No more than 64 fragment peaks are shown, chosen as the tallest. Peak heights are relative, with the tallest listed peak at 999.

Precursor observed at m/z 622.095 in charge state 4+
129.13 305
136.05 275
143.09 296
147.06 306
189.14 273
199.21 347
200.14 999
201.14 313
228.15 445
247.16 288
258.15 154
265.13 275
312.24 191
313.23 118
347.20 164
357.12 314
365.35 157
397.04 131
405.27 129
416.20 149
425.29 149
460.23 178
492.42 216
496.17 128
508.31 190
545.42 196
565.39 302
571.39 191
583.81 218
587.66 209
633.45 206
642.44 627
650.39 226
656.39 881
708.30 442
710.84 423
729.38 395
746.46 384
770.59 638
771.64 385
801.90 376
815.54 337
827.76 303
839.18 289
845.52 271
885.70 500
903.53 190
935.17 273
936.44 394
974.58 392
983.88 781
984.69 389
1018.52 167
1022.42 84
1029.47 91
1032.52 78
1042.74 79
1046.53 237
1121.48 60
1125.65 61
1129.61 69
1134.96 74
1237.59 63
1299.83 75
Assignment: NIEYPVDLEISKELLSPGVKNK - 0.99
Modifications: none; Share of listed intensity explained: 41%; Bond coverage: 12 of 21; Source protein: Ubiquitin carboxyl-terminal hydrolase 10 (USP10, Q14694); Location: 703-724; Organism: Homo sapiens; Order not fixed by the main ion series: N1-I2, L8-I10, K12-L15, G18-N21
Ions assigned: 129.13 = y1-H2O, 136.05 = imm Y, 147.06 = y1, 200.14 = a2, 228.15 = b2, 357.12 = b3, 365.35 = y7^2, 405.27 = y11^3, 416.20 = b7^2, 545.42 = y5, 642.44 = y6, 650.39 = y12^2, 656.39 = y18^3, 729.38 = y7, 827.76 = y15^2, 885.70 = y16^2, 935.17 = y17^2, 983.88 = y18^2, 1129.61 = y20^2, 1299.83 = y12

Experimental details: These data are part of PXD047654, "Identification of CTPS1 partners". Sample organism: Homo sapiens. The sample: strain: HEK293T; material: cells; extract: GFP-Trap immunoprecipitate, on-bead tryptic digest. Digestion protease: trypsin. The instrument was Orbitrap Fusion, and the fragmentation method was HCD. Expect fragment mass errors of up to 0.5 m/z.